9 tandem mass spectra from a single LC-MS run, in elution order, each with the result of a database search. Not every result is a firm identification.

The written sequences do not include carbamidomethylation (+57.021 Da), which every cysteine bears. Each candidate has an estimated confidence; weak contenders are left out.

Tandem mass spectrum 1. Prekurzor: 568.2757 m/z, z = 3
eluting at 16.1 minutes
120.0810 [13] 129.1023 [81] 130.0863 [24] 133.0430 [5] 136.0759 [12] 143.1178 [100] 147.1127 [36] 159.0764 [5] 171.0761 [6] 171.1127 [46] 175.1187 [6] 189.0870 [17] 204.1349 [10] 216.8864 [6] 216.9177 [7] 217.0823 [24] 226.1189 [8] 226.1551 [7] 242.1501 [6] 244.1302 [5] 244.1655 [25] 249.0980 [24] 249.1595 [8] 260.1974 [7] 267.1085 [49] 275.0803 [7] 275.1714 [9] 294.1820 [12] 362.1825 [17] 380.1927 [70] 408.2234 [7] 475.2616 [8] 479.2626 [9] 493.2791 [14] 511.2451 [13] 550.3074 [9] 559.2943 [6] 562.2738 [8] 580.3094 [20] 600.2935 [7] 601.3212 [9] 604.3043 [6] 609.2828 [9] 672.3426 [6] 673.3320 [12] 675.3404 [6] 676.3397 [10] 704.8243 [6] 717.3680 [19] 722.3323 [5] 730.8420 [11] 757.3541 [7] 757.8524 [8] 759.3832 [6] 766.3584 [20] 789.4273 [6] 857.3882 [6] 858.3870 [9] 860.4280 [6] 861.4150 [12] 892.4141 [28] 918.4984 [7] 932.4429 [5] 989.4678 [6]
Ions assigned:
143.1178  a2
129.1023  y1-H2O
171.1127  b2
147.1127  y1
130.0863  y1-NH3
766.3584  y13(2+)
580.3094  y5
717.3680  y6
120.0810  immonium F
511.2451  y13(3+)
294.1820  y2
673.3320  y11(2+)
730.8420  y12(2+)
858.3870  b8 isotope
609.2828  y10(2+)
479.2626  y4
757.8524  y13-NH3(2+)
562.2738  precursor-NH3(3+)
757.3541  y13-H2O(2+)
408.2234  y3
600.2935  b6
704.8243  b13(2+)
242.1501  b3
857.3882  b8
722.3323  y12-NH3(2+)
Possible peptides:
1. GLADKDEQQHTANFK as its M+1 isotope [high]

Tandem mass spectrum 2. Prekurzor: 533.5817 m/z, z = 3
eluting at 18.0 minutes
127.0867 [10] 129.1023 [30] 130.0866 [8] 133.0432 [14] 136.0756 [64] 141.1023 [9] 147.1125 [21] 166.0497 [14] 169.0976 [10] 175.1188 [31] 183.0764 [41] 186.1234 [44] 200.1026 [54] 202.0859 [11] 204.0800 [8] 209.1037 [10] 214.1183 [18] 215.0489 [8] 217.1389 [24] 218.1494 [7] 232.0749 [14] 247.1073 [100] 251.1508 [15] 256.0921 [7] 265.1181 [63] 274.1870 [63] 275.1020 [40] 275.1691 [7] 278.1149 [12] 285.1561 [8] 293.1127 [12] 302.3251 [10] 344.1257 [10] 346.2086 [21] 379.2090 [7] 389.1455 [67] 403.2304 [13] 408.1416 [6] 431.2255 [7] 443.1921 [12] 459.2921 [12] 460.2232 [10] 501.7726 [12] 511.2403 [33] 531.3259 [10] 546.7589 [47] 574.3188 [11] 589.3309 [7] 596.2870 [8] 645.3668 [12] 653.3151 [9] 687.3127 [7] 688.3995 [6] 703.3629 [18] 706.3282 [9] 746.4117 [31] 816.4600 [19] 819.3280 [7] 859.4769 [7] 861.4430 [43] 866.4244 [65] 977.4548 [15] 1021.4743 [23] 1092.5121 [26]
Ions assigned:
389.1455  b3-H2O
136.0756  immonium Y
274.1870  y2
265.1181  a2
546.7589  y9(2+)
186.1234  NV-CO internal
861.4430  y7
275.1020  b2-H2O
511.2403  y8(2+)
175.1188  y1
746.4117  y6
1092.5121  y9
1021.4743  y8
214.1183  NV internal
232.0749  AC internal
133.0432  immonium C(cam)
403.2304  y3
645.3668  y5
293.1127  b2
278.1149  YN internal
531.3259  y4
653.3151  y11(2+)
285.1561  NVA internal
204.0800  AC-CO internal
596.2870  y10(2+)
431.2255  y7(2+)
Possible peptides:
1. EYNVACDTNKEVR as its M+1 isotope [high]

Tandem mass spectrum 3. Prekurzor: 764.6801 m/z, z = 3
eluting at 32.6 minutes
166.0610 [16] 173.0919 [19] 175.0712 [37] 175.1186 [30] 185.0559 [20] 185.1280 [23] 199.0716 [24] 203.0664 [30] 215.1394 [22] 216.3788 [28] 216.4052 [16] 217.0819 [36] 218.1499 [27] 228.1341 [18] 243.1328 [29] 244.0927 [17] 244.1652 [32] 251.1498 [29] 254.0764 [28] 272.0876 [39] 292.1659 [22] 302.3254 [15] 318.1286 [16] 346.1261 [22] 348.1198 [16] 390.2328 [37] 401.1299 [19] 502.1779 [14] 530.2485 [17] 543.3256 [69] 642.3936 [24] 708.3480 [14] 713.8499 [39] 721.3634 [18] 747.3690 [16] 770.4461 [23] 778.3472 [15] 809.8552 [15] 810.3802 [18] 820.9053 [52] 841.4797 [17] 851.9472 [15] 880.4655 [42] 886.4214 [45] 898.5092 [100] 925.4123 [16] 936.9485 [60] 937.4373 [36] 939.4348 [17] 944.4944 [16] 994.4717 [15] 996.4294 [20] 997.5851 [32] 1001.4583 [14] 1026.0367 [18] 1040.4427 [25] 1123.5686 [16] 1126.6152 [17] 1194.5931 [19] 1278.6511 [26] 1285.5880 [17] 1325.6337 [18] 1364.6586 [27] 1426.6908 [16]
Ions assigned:
936.9485  y17(2+)
820.9053  y15(2+)
886.4214  y16(2+)
713.8499  y13(2+)
272.0876  b3-H2O
175.0712  a2
390.2328  y4
203.0664  b2
218.1499  y2
185.0559  b2-H2O
401.1299  b4-H2O
1194.5931  y11
1325.6337  y12
1426.6908  y13
348.1198  TMD internal
318.1286  SET internal
1123.5686  y10
747.3690  y7-H2O
502.1779  b5-H2O
1001.4583  y18(2+)
Possible peptides:
1. DSSETMDVTMATTRPYDATAK as its M+1 isotope [high]

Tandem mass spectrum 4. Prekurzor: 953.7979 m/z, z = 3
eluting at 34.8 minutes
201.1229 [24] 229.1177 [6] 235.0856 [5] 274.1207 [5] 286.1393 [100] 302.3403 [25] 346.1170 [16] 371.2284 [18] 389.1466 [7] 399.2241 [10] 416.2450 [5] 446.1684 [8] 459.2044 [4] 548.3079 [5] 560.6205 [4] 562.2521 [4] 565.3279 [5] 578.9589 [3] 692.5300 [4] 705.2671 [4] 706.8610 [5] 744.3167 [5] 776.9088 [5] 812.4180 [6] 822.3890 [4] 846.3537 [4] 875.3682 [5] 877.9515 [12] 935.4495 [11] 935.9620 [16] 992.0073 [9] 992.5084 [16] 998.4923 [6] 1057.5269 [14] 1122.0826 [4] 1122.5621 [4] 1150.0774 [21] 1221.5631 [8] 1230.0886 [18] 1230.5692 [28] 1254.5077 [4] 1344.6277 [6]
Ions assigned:
286.1393  b3
201.1229  DI-CO internal
1150.0774  y22(2+)
371.2284  a4
1230.0886  y23(2+)
346.1170  CGQ internal
992.5084  y19(2+) isotope
1057.5269  y20(2+)
877.9515  y17(2+)
935.4495  y18(2+)
399.2241  b4
992.0073  y19(2+)
446.1684  DICG internal
1221.5631  y23-NH3(2+)
389.1466  DIC internal
229.1177  DI internal
812.4180  y16(2+)
548.3079  y4-NH3
875.3682  b8
776.9088  y15(2+)
565.3279  y4
274.1207  IC internal
459.2044  ICGQ internal
Possible peptides:
1. AVDICGQMIDMAGAGHTAAIHTAPHRR as its M+2 isotope [fairly high]

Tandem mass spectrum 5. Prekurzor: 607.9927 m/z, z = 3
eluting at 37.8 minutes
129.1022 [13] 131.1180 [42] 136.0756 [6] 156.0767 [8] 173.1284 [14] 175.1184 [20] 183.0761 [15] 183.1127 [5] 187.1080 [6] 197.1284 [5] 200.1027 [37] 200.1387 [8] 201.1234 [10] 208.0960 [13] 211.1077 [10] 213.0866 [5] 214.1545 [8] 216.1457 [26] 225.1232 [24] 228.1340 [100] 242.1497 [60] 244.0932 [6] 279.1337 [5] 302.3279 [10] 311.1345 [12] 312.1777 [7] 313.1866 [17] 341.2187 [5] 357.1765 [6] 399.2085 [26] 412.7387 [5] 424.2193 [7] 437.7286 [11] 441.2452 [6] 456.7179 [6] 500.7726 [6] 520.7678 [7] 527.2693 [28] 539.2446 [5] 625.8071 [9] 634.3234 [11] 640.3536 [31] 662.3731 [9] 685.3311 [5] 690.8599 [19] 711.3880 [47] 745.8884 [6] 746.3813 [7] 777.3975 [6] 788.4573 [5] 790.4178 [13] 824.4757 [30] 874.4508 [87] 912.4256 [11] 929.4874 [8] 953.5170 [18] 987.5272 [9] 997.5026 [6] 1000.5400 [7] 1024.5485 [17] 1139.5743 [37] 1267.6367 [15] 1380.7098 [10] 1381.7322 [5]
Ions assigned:
242.1497  b2
711.3880  y6
200.1027  QA internal
1139.5743  y10
640.3536  y5
824.4757  y7
527.2693  y4
399.2085  y3
225.1232  b2-NH3
175.1184  y1
690.8599  y12(2+)
953.5170  y8
1024.5485  y9
313.1866  b3
1267.6367  y11
790.4178  y14(2+)
634.3234  y11(2+)
1380.7098  y12
625.8071  y11-NH3(2+)
214.1545  a2
424.2193  b4-NH3
746.3813  y13-NH3(2+)
312.1777  y2
244.0932  QD internal
357.1765  LQD internal
745.8884  y13-H2O(2+)
441.2452  b4
997.5026  b9
412.7387  y7(2+)
Possible peptides:
1. LQAQLQDAELALQSHR as its M+1 isotope [high]

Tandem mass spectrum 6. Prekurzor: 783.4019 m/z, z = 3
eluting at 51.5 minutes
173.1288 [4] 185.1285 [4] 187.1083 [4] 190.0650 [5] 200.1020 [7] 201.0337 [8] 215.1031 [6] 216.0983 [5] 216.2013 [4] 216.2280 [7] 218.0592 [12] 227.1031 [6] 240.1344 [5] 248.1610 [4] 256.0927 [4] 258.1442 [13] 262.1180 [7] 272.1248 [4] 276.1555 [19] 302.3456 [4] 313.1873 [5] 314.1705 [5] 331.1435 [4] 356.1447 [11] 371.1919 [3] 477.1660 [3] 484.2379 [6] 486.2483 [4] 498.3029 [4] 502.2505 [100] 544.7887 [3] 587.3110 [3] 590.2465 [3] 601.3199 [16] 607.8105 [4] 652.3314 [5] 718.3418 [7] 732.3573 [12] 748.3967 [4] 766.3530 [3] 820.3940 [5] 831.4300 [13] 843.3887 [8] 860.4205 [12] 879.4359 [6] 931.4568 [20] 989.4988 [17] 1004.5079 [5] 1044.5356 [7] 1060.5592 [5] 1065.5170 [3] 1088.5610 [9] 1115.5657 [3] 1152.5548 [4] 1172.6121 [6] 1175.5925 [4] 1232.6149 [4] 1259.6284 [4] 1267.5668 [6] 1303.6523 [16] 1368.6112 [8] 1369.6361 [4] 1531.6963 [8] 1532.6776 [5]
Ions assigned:
502.2505  y4
931.4568  y8
276.1555  y2
989.4988  b9
1303.6523  b13
601.3199  y5
258.1442  y2-H2O
831.4300  b7
860.4205  y7
732.3573  y6
356.1447  PEE internal
1088.5610  b10
843.3887  y7-NH3
1044.5356  y9
718.3418  b6
200.1020  AQ internal
227.1031  PE internal
484.2379  y4-H2O
1172.6121  y11
652.3314  b13(2+)
216.0983  SGA internal
313.1873  LAQ internal
185.1285  AL internal
607.8105  b12-H2O(2+)
187.1083  VS internal
1232.6149  b12
486.2483  b9-H2O(2+)
1259.6284  y12
1175.5925  b11
331.1435  AQM internal
587.3110  b5
544.7887  b10(2+)
1115.5657  y10
477.1660  TDEM internal
Possible peptides:
1. KITDEMITGVSGALAQMVPEEK as its M+1 isotope [high]

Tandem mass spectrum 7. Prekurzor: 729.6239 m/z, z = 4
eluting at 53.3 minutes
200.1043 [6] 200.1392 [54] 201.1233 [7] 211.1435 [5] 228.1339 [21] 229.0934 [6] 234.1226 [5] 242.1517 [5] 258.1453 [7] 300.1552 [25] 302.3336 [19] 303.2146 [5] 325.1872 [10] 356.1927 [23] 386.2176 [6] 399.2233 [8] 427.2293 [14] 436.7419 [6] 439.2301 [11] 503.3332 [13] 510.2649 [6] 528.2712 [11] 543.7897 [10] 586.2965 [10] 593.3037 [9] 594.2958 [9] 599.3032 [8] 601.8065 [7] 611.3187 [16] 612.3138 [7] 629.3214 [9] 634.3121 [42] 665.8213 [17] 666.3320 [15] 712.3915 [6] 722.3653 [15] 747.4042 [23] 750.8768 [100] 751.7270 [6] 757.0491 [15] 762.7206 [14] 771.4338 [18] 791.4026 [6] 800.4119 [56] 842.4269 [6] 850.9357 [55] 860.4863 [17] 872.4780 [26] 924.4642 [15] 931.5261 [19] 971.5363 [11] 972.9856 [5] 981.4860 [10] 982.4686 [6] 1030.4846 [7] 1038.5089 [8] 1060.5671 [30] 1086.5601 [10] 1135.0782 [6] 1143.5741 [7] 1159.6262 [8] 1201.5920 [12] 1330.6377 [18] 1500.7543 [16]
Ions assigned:
750.8768  y13(2+)
800.4119  y14(2+)
850.9357  y15(2+)
200.1392  a2
872.4780  y7
300.1552  TTP internal
356.1927  b3
228.1339  b2
1330.6377  y11
771.4338  y6
665.8213  y11(2+)
1500.7543  y13
611.3187  b6-H2O
924.4642  y16(2+)
722.3653  y12(2+)
427.2293  b4
762.7206  y20(3+)
503.3332  y4
1201.5920  y10
439.2301  PLNN internal
971.5363  y8
528.2712  b5
1086.5601  y9
981.4860  y17(2+)
325.1872  PLN internal
543.7897  y9(2+)
586.2965  PLNNF internal
629.3214  b6
1038.5089  y18(2+)
399.2233  VGIE internal
201.1233  TV internal
258.1453  TVG internal
1143.5741  y20(2+)
1135.0782  y20-NH3(2+)
436.7419  y7(2+)
200.1043  QA internal
386.2176  y6(2+)
510.2649  b5-H2O
791.4026  y14-H2O(2+)
229.0934  NN internal
842.4269  y15-NH3(2+)
211.1435  PL internal
303.2146  y2
242.1517  LQ internal
972.9856  y17-NH3(2+)
Possible peptides:
1. NLQATTPLNNFTVGIEDDVTHMSLKR as its M+1 isotope [high]

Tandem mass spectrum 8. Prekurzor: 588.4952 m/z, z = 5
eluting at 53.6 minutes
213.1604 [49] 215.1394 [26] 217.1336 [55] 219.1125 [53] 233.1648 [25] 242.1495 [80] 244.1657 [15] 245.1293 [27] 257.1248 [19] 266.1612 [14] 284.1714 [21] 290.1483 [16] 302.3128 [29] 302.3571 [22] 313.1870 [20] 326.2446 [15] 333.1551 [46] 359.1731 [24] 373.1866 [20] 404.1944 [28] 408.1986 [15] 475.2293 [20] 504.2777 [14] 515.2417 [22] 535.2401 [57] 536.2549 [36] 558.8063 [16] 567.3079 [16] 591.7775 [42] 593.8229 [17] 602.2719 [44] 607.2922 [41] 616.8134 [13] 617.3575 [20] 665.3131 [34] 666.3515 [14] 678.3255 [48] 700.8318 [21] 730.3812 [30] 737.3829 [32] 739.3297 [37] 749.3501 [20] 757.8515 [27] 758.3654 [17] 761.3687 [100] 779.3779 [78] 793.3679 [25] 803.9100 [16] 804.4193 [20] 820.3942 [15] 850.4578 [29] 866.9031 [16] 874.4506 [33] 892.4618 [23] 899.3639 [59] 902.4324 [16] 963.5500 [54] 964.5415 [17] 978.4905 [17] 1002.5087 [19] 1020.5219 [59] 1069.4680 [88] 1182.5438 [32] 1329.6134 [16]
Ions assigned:
761.3687  b8-H2O
1069.4680  y9
242.1495  IAG internal
779.3779  b8
899.3639  y7
1020.5219  b11
535.2401  y9(2+)
219.1125  AF internal
678.3255  b7
333.1551  FAN internal
602.2719  y5
591.7775  y10(2+)
607.2922  b6
739.3297  y6
536.2549  b5
665.3131  y11(2+)
874.4506  b9-H2O
1182.5438  y10
404.1944  AFAN internal
757.8515  y13(2+)
215.1394  TI internal
793.3679  y14(2+)
892.4618  b9
515.2417  y4
700.8318  y12(2+)
284.1714  y2
313.1870  AGIA internal
804.4193  b17(2+)
749.3501  y13-NH3(2+)
1002.5087  b11-H2O
257.1248  ANA internal
593.8229  b13-H2O(2+)
902.4324  y16(2+)
1329.6134  y11
567.3079  b12(2+)
290.1483  AFA internal
866.9031  y15(2+)
408.1986  b4
266.1612  y2-H2O
Possible peptides:
1. GNVHQAATIAGIAFANAFLGICHSCAHK as its M+2 isotope [high]

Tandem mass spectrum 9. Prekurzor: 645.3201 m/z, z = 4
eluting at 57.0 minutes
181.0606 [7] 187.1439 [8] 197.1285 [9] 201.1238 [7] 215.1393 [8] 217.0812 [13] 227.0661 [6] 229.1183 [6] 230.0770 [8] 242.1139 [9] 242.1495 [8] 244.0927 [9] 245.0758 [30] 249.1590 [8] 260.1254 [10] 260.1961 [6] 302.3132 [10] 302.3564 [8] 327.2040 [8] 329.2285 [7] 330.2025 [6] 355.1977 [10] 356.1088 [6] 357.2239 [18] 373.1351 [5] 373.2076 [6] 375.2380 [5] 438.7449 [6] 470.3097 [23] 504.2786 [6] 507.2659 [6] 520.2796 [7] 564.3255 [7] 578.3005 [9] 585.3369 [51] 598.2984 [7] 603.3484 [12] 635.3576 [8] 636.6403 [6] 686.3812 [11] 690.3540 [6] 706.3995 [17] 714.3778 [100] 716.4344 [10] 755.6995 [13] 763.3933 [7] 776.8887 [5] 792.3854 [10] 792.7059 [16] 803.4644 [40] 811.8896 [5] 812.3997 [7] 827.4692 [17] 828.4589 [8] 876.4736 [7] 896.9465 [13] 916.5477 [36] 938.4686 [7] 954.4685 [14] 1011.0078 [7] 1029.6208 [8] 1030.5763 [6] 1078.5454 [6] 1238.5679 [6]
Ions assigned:
706.3995  y6
954.4685  y8
635.3576  y5
564.3255  y4
Possible peptides:
1. SADNMYLTIKEEIDTM[+15.9949]AANFRK as its M+1 isotope [low]
2. SADNM[+15.9949]YLTIKEEIDTMAANFRK as its M+1 isotope [very low]
These differ only in where the modification sits.

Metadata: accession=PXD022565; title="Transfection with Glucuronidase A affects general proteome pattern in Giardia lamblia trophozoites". Sampled organism(s): Giardia duodenalis assemblage B. Experimental condition: strain: WBC6; material: trophozoites; genotype: wild type (untransfected); medium: modified TYI-S-33. The proteins underwent trypsin digestion. Fragmentation by HCD; spectra measured on Q Exactive HF.